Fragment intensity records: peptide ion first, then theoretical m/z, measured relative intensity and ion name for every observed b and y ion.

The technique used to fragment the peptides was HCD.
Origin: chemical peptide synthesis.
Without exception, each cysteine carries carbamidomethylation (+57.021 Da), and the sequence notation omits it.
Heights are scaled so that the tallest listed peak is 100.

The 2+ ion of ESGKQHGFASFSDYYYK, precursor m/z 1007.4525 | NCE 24
147.113  13 "y1"; 310.176  45 "y2"; 473.239  15 "y3"; 530.257  36 "b5"; 636.303  92 "y4"; 667.316  40 "b6"; 771.336  16 "b14 2+"; 871.406  22 "b8"
934.400  100 "b16 2+"; 942.443  14 "b9"; 942.931  51 "y16 2+"; 1029.475  13 "b10"; 1072.462  20 "y8"; 1143.499  16 "y9"; 1347.589  54 "y11"; 1378.602  52 "b13"

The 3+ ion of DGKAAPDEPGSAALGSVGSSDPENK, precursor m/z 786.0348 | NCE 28
147.113  15 "y1"; 261.156  9 "y2"; 443.225  36 "b5"; 487.251  52 "y4"; 513.230  11 "b11 2+"; 548.749  13 "b12 2+"; 584.267  23 "b13 2+"; 595.288  9 "y12 2+"
640.810  11 "b14 2+"; 669.320  12 "b15 2+"; 784.347  37 "b8"; 786.879  9 "y17 2+"; 833.364  100 "y8"; 932.432  19 "y9"; 1019.464  13 "y10"; 1076.485  42 "y11"
1167.528  23 "b13"; 1189.570  18 "y12"

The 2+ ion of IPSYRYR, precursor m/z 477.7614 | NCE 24
175.119  8 "y1"; 211.144  5 "b2"; 329.177  1 "y4 2+"; 338.182  2 "y2"; 372.693  10 "y5 2+"; 421.219  100 "y6 2+"; 617.341  3 "b5"; 744.379  12 "y5"
780.404  5 "b6"; 841.432  12 "y6"

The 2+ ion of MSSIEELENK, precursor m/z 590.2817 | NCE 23
147.113  55 "y1"; 219.080  82 "b2"; 261.156  29 "y2"; 306.112  14 "b3"; 390.198  30 "y3"; 481.245  27 "y8 2+"; 503.282  21 "y4"; 632.325  51 "y5"
761.368  100 "y6"; 874.452  38 "y7"; 961.484  94 "y8"; 1048.516  63 "y9"

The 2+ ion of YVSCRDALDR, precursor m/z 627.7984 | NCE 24
175.119  100 "y1"; 263.139  13 "b2"; 290.146  3 "y2"; 350.171  3 "b3"; 391.169  2 "b6 2+"; 453.217  3 "y7 2+"; 474.267  61 "y4"; 496.733  8 "y8 2+"
540.743  4 "b9 2+"; 546.267  4 "y9 2+"; 589.294  4 "y5"; 666.303  4 "b5"; 781.330  56 "b6"; 965.451  4 "b8"; 1080.478  83 "b9"

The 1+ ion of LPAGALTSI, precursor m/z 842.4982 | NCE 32
132.102  1 "y1"; 211.144  13 "b2"; 219.134  5 "y2"; 282.181  8 "b3"; 320.182  5 "y3"; 339.203  15 "b4"; 410.240  100 "b5"; 433.266  1 "y4"
504.303  1 "y5"; 523.324  25 "b6"; 561.324  1 "y6"; 624.372  7 "b7"; 632.361  1 "y7"; 711.404  7 "b8"; 729.414  15 "y8"

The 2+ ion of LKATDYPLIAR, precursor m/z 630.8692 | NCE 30
175.119  5 "y1"; 242.186  25 "b2"; 246.156  3 "y2"; 313.223  9 "b3"; 359.240  1 "y3"; 414.271  1 "b4"; 472.324  1 "y4"; 529.298  7 "b5"
569.377  22 "y5"; 574.327  36 "y10 2+"; 692.361  1 "b6"; 732.440  35 "y6"; 847.467  16 "y7"; 948.515  34 "y8"; 1019.552  100 "y9"; 1086.619  1 "b10"

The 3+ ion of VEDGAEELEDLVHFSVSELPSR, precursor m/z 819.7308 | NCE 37
175.119  24 "y1"; 229.118  54 "b2"; 344.145  13 "b3"; 359.204  40 "y3"; 472.288  36 "y4"; 579.799  28 "y10 2+"; 601.330  7 "y5"; 629.333  7 "y11 2+"
688.362  29 "y6"; 743.388  5 "y13 2+"; 787.431  20 "y7"; 807.910  10 "y14 2+"; 864.452  10 "y15 2+"; 874.463  77 "y8"; 928.973  7 "y16 2+"; 993.494  6 "y17 2+"
1021.531  85 "y9"; 1158.590  100 "y10"; 1257.659  38 "y11"; 1370.743  14 "y12"; 1485.770  15 "y13"; 1614.812  12 "y14"

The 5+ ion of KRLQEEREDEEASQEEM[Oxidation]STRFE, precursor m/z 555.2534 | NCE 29
148.060  22 "y1"; 226.119  2 "y3 2+"; 295.129  10 "y2"; 320.158  3 "y5 2+"; 393.676  13 "y6 2+"; 395.539  2 "b9 3+"; 438.553  5 "b10 3+"; 451.230  13 "y3"
458.197  3 "y7 2+"; 481.567  28 "b11 3+"; 505.246  45 "b12 3+"; 534.257  43 "b13 3+"; 552.278  34 "y4"; 576.943  6 "b14 3+"; 592.805  12 "b9 2+"; 619.957  15 "b15 3+"
639.310  100 "y5"; 657.326  21 "b10 2+"; 662.971  4 "b16 3+"; 721.847  76 "b11 2+"; 757.366  86 "b12 2+"; 786.345  52 "y6"; 800.882  41 "b13 2+"; 864.911  40 "b14 2+"
915.388  11 "y7"; 929.432  13 "b15 2+"